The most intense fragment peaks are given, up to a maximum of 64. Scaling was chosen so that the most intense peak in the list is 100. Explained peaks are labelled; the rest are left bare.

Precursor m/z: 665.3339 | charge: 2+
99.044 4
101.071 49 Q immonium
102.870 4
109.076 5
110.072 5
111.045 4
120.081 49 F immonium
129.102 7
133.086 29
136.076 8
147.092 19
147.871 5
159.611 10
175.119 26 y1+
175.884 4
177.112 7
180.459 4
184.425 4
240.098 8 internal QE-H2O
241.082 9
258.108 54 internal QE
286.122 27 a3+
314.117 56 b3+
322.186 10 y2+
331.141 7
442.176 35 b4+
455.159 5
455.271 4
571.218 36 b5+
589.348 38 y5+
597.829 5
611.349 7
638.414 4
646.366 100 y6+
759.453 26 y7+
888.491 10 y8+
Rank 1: C[Pyro-carbamidomethyl]GLQELGPGLFR, probability 0.70
Observed mass: 1328.653 Da

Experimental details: Biological source: Homo sapiens. Conditions of this sample: material: cerebrospinal fluid. The proteins had been digested by trypsin. The spectra were recorded on Q Exactive. Fragment m/z values are singly charged equivalents where a charge could be assigned, and as recorded otherwise.